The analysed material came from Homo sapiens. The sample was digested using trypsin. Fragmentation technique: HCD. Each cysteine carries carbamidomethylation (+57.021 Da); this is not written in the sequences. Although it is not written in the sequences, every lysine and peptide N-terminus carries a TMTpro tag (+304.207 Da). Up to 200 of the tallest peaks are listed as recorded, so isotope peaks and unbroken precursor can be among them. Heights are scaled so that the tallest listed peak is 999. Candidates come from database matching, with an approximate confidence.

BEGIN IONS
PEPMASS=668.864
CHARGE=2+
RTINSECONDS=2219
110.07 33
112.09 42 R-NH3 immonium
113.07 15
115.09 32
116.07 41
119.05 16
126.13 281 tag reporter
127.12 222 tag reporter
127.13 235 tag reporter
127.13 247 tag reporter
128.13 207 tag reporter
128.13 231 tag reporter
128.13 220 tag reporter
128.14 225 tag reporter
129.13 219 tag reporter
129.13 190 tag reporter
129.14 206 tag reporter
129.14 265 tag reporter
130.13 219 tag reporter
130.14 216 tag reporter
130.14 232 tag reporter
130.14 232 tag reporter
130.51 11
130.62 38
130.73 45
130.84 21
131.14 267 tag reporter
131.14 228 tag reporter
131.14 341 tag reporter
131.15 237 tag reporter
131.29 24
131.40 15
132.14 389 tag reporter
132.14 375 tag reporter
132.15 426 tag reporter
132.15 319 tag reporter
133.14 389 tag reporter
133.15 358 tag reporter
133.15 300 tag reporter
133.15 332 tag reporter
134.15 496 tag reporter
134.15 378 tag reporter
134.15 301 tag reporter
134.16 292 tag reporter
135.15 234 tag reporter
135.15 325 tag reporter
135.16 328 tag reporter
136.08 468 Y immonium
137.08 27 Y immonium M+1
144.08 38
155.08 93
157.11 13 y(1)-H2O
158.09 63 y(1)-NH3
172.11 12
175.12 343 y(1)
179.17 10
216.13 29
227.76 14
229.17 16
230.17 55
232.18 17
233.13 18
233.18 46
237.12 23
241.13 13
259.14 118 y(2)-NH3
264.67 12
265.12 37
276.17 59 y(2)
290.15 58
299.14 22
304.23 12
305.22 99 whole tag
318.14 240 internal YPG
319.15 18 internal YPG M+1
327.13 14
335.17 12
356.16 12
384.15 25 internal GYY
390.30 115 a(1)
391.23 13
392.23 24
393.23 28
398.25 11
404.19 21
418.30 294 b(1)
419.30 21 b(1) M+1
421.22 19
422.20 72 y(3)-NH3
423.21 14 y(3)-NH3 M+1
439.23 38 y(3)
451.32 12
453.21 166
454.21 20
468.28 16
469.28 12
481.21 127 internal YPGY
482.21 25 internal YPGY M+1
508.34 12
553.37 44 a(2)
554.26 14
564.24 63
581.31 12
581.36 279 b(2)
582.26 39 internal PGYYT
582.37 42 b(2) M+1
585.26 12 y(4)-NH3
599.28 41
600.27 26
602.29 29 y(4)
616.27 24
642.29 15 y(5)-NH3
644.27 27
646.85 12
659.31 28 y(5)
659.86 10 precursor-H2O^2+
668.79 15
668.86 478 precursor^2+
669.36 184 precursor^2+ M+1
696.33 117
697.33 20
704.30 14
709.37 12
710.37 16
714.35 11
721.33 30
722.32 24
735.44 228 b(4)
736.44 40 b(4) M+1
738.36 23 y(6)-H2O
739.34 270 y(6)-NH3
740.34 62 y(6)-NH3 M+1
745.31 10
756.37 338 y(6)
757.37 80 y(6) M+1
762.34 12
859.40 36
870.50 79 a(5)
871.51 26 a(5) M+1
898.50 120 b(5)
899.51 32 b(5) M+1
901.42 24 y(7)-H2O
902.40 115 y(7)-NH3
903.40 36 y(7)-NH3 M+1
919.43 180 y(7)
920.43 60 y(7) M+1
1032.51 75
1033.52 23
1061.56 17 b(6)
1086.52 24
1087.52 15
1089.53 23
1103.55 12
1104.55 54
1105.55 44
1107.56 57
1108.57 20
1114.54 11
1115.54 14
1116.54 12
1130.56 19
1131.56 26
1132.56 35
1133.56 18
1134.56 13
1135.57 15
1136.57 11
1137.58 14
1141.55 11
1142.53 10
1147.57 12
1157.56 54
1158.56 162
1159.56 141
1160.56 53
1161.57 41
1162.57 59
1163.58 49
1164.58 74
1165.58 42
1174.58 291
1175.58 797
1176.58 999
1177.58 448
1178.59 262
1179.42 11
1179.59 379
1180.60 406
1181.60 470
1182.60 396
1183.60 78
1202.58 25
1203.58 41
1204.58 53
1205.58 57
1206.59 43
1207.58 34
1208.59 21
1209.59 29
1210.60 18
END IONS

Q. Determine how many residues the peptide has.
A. It has 8 residues.

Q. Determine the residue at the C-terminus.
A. Arginine, i.e. R.

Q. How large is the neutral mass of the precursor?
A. It comes to 1335.713 Da, via (m/z − 1.00728) × 2.

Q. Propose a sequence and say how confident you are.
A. LYPGYYTR
P(correct): 99%
Could also be: nothing close